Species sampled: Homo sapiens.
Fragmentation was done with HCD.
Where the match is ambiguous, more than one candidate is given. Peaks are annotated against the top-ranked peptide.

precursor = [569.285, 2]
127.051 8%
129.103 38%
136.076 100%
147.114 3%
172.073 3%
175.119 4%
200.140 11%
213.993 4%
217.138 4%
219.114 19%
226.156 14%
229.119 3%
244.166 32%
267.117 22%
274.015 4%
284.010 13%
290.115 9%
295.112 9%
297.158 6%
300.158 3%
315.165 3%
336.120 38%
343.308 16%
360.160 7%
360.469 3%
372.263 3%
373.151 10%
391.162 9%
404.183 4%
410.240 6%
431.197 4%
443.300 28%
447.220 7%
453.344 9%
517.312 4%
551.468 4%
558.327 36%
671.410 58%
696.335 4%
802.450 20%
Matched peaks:
m/z 147.114: y1 +K
m/z 244.166: y2 +P
m/z 372.263: y3 +K
m/z 443.300: y4 +A
m/z 558.327: y5 +D
m/z 671.410: y6 +L
m/z 802.450: y7 +M
m/z 336.120: b3 +GDY
m/z 129.103: y1-H2O
m/z 226.156: y2-H2O
m/z 200.140: int. AK
m/z 229.119: int. LD
m/z 267.117: int. YM-CO
m/z 295.112: int. YM
m/z 300.158: int. LDA
m/z 315.165: int. DAK
m/z 360.160: int. MLD
m/z 431.197: int. MLDA
m/z 136.076: Imm-Y
Proposed peptide: GDYMLDAKPK (very strong)
Mods: none
Elemental formula: C50H80N12O16S
Theoretical neutral mass: 1136.5536 Da
Backbone bonds with an ion: 7 of 9
From protein: Ubiquitin carboxyl-terminal hydrolase MINDY-2 (MINDY2, Q8NBR6)
Residues: 300-309
Precursor neutral mass: 1136.555 Da